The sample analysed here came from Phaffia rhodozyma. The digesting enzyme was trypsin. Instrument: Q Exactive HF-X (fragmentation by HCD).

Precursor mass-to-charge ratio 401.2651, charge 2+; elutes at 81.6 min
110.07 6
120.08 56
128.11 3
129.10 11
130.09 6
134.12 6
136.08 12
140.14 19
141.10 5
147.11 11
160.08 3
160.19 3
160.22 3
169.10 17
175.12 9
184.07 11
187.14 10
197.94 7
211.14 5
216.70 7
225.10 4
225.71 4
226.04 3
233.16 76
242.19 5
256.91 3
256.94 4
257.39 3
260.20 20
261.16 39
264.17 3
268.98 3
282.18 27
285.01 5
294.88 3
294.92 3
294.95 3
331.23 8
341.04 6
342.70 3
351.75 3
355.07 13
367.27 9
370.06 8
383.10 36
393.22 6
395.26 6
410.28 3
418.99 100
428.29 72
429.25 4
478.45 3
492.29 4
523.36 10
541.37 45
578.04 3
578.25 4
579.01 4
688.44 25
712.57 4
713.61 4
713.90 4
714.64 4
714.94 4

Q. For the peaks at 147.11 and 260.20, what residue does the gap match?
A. The gap is 113.09, which matches leucine or isoleucine (L/I), residue mass 113.08.

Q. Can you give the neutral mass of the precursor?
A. With 1.00728 as the proton mass, (m/z − 1.00728) × 2 = 800.516 Da.

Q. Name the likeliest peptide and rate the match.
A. LFLPALK
Estimated confidence: 0.99

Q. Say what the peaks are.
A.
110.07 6 unassigned
120.08 56 immonium F
128.11 3 unassigned
129.10 11 y_1-H2O
130.09 6 y_1-NH3
134.12 6 unassigned
136.08 12 unassigned
140.14 19 unassigned
141.10 5 int(PA-CO)
147.11 11 y_1
160.08 3 unassigned
160.19 3 unassigned
160.22 3 unassigned
169.10 17 int(PA)
175.12 9 unassigned
184.07 11 unassigned
187.14 10 unassigned
197.94 7 unassigned
211.14 5 int(LP)
216.70 7 unassigned
225.10 4 unassigned
225.71 4 unassigned
226.04 3 unassigned
233.16 76 a_2
242.19 5 y_2-H2O
256.91 3 unassigned
256.94 4 unassigned
257.39 3 unassigned
260.20 20 y_2
261.16 39 b_2
264.17 3 unassigned
268.98 3 unassigned
282.18 27 int(LPA)
285.01 5 unassigned
294.88 3 unassigned
294.92 3 unassigned
294.95 3 unassigned
331.23 8 y_3
341.04 6 unassigned
342.70 3 unassigned
351.75 3 unassigned
355.07 13 unassigned
367.27 9 unassigned
370.06 8 unassigned
383.10 36 unassigned
393.22 6 unassigned
395.26 6 int(LPAL)
410.28 3 y_4-H2O
418.99 100 unassigned
428.29 72 y_4
429.25 4 int(FLPA)
478.45 3 unassigned
492.29 4 unassigned
523.36 10 unassigned
541.37 45 y_5
578.04 3 unassigned
578.25 4 unassigned
579.01 4 unassigned
688.44 25 y_6
712.57 4 unassigned
713.61 4 unassigned
713.90 4 unassigned
714.64 4 unassigned
714.94 4 unassigned

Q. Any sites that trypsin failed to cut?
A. It has none.